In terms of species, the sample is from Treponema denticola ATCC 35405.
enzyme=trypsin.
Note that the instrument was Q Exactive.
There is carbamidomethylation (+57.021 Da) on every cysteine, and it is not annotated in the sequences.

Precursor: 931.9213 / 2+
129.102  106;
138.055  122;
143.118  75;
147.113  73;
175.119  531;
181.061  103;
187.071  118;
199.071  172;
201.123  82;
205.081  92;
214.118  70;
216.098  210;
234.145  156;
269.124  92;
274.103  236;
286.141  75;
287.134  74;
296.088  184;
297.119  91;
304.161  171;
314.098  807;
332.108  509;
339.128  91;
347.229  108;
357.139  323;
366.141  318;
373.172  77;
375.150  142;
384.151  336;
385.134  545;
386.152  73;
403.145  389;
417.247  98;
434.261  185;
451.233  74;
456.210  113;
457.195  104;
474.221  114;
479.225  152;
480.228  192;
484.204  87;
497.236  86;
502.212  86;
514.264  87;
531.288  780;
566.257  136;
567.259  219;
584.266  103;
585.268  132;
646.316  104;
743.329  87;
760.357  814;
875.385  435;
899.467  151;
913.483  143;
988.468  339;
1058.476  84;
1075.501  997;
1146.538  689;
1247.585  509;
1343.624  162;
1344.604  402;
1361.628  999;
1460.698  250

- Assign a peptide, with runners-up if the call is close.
  - ESDAVNTASLDNDNIER - 99%

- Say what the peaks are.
  y1 = 175.119, internal-DA = 187.071, b2-18 = 199.071, internal-SL = 201.123, internal-VN = 214.118, internal-NT = 216.098, internal-SDA = 274.103, internal-DAV = 286.141, y2-17 = 287.134, y2 = 304.161, b3-18 = 314.098, b3 = 332.108, internal-SDAV = 373.172, a4 = 375.150, b4-18 = 385.134, b4 = 403.145, y3 = 417.247, a5 = 474.221, b5-18 = 484.204, b5 = 502.212, y4-17 = 514.264, y4 = 531.288, y5 = 646.316, y6-17 = 743.329, y6 = 760.357, y9-17 = 1058.476, y9 = 1075.501, y10 = 1146.538, y11 = 1247.585, y12-18 = 1343.624, y12-17 = 1344.604, y12 = 1361.628, y13 = 1460.698

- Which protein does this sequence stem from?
  DUF4349 domain-containing protein (TDE_2679, Q73J96), residues 58 to 74.

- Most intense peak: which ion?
  m/z 1361.628 = y12; the last 12 residues (NTASLDNDNIER), charge 1+.

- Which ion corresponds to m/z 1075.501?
  The ion observed at m/z 1075.501 is y9. It represents the last 9 residues (SLDNDNIER), charge 1+.

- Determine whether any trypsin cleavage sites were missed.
  Zero.